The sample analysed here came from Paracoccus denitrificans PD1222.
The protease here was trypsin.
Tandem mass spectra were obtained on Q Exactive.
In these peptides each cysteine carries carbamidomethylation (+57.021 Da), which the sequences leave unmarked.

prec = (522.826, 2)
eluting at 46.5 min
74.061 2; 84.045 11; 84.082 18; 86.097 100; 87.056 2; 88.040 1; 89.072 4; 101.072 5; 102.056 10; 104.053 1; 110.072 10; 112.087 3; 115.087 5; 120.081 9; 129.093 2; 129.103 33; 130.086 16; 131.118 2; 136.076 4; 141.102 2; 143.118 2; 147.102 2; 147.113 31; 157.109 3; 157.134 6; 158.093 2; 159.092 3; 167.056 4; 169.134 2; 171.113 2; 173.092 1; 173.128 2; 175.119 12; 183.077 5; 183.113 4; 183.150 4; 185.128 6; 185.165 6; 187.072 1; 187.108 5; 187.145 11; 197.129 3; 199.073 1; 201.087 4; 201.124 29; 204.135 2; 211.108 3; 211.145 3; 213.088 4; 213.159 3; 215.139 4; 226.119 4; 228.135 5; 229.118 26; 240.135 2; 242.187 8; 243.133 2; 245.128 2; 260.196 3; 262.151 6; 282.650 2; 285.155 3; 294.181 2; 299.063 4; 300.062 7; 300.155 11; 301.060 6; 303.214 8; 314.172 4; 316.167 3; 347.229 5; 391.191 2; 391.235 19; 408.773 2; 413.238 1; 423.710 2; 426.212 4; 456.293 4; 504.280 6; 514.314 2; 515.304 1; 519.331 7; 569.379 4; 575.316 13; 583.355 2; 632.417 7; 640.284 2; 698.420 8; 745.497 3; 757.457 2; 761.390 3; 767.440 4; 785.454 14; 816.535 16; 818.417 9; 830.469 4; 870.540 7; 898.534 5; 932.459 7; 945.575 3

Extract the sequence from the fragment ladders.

For the precursor at m/z 522.826 in charge state 2+, the neutral mass is 1043.637 Da.

y series, C-terminal residue first, counted from water plus a proton (19.018):
y1 147.113: +128.095 = K
y2 294.181: +147.068 = F
y3 391.235: +97.054 = P
y4 519.331: +128.096 = K
y5 632.417: +113.086 = L/I
y6 745.497: +113.080 = L/I
y7 816.535: +71.038 = A
y8 945.575: +129.040 = E
Gap from the last y ion to MH+: 99.07 = V

b series (read from the N-terminus; start 1.007, a proton):
b2 229.118: +228.111 = a gap that could be D + L/I, or E + V, or M + P
b3 300.155: +71.037 = A
b4 413.238: +113.083 = L/I
b? 898.534: +485.296 = an open gap
Gap between the last b ion and the whole peptide (MH+, less water): 128.10 = K

The peptide assignment is VEAIIKPFK, for which the calculated mass is 1043.638 Da. These steps cannot tell L from I.

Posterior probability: 99%
Interpreted peaks: E-H2O immonium (84.045); K-NH3 immonium (84.082); L/I immonium (86.097); E immonium (102.056); F immonium (120.081); y1-H2O (129.103); y1-NH3 (130.086); y1 (147.113); internal AI-CO (157.134); internal EA-CO (173.092); internal EA-H2O (183.077); internal AI (185.128); internal EA (201.087); a2 (201.124); b2-H2O (211.108); b2 (229.118); internal IK (242.187); internal PF (245.128); y2 (294.181); b3 (300.155); internal EAI (314.172); y3 (391.235); y7(2+) (408.773); b4 (413.238); precursor-NH3(2+) (514.314); y4 (519.331); y5 (632.417); y6 (745.497); y7 (816.535); a8 (870.540); b8 (898.534); y8 (945.575)